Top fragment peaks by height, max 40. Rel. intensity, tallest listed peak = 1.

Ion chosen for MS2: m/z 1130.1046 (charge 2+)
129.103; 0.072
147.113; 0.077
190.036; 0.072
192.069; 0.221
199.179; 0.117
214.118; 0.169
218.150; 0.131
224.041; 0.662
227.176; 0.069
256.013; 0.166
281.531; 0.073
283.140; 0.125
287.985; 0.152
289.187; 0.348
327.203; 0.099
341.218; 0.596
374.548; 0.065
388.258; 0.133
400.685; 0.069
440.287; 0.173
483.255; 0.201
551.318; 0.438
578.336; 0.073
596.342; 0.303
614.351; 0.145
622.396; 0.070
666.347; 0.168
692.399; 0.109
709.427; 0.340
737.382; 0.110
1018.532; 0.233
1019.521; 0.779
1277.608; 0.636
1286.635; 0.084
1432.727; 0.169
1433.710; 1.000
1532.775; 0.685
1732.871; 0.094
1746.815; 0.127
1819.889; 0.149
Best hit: IINVSSIVGVSGNPGQAN[Deamidated]YVAAK, probability 99%
PTMs: deamidation on N18
Chemical formula: C99H163N27O33
Calculated monoisotopic mass: 2258.1907 Da
Precursor mass error: +1.8 ppm
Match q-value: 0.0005
Protein match: 3-oxoacyl-[acyl-carrier-protein] reductase FabG (fabG, P51831)
Protein positions: 136-158
Measured neutral mass: 2258.195 Da
Stretches of unproven order: G9-V10, S11-N13, P14-Q16
Matched peaks:
m/z 1433.710: y15
m/z 1019.521: y10
m/z 1532.775: y16
m/z 1277.608: y13
m/z 341.218: b3
m/z 551.318: y5
m/z 289.187: y3
m/z 709.427: b7-H2O
m/z 596.342: b6-H2O
m/z 440.287: b4
m/z 214.118: NV internal
m/z 666.347: y6
m/z 614.351: b6
m/z 388.258: y4
m/z 218.150: y2
m/z 283.140: PGQ internal
m/z 199.179: a2
m/z 737.382: y7
m/z 327.203: INV internal
m/z 1732.871: y18
m/z 147.113: y1
m/z 129.103: y1-H2O
m/z 227.176: b2

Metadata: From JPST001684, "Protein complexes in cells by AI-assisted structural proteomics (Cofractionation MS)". Sample origin: Bacillus subtilis subsp. subtilis str. 168. The peptides come from proteins digested with trypsin. The mass spectrometer used for acquisition was Q Exactive.